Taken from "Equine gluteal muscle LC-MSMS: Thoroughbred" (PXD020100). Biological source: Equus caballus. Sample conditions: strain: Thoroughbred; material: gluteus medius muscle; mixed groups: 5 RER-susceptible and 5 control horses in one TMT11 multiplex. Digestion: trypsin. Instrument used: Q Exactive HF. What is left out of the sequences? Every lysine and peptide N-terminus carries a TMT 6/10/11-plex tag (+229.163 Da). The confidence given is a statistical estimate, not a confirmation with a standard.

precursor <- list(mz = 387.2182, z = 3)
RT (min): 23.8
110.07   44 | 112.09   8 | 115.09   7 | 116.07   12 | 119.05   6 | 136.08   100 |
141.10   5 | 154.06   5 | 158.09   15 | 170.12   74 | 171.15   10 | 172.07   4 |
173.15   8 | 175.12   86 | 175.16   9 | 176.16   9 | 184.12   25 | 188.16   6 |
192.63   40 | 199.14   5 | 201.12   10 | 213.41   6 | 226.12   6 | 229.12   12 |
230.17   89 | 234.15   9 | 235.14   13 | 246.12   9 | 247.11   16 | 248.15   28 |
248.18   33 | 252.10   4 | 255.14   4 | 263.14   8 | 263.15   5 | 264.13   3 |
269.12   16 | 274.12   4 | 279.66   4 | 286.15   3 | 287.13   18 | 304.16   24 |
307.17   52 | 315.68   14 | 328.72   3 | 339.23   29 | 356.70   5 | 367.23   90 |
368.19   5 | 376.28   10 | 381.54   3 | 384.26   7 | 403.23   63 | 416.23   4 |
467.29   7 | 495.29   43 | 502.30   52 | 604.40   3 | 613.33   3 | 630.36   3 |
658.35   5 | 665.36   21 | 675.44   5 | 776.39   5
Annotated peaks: {"y1+ +R": 175.12, "y2+ +E": 304.16, "y3+ +V": 403.23, "y4+ +V": 502.30, "y5+ +Y": 665.36, "b1+ +H": 367.23, "b1++": 184.12, "b2+ +Q": 495.29, "b2++": 248.15, "b3+ +Y": 658.35, "y1-NH3+": 158.09, "y2-H2O+": 286.15, "y2-NH3+": 287.13, "y6-NH3+": 776.39, "a1+": 339.23, "a2+": 467.29, "a3+": 630.36, "precursor-NH3+++": 381.54, "int. VV-CO": 171.15, "int. VV": 199.14, "int. VE-CO": 201.12, "int. VE": 229.12, "int. YV-CO": 235.14, "int. YV": 263.14, "immonium H": 110.07, "immonium R-NH3": 112.09, "immonium Y": 136.08, "intact tag": 230.17}
Peptide call: HQYVVER
Confidence: firm, 99%
Also possible: none close
Mods: only the fixed ones
Theoretical neutral mass: 1158.6348 Da
Precursor mass error: -1.8 ppm
Intensity explained: 66%
Measured neutral mass: 1158.633 Da
Order taken from the database: none